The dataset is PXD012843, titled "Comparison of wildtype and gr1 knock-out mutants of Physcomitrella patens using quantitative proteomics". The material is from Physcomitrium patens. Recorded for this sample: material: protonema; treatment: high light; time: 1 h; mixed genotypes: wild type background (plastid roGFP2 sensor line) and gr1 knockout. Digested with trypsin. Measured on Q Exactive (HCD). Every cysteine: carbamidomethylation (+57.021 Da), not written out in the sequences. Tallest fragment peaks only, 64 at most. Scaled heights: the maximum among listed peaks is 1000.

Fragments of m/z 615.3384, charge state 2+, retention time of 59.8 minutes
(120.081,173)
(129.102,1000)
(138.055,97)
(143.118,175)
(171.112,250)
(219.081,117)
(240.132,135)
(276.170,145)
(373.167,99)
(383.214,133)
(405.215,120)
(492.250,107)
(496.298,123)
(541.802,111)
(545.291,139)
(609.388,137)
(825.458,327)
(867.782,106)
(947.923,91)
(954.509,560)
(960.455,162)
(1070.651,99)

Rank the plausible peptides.
  FKESELIHAR (0.99)

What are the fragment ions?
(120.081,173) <imm F>
(129.102,1000) <none>
(138.055,97) <none>
(143.118,175) <none>
(171.112,250) <none>
(219.081,117) <none>
(240.132,135) <none>
(276.170,145) <b2>
(373.167,99) <none>
(383.214,133) <y3>
(405.215,120) <b3>
(492.250,107) <b4>
(496.298,123) <y4>
(541.802,111) <y9^2+>
(545.291,139) <none>
(609.388,137) <y5>
(825.458,327) <y7>
(867.782,106) <none>
(947.923,91) <none>
(954.509,560) <y8>
(960.455,162) <none>
(1070.651,99) <none>

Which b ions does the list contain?
b2, b3 and b4.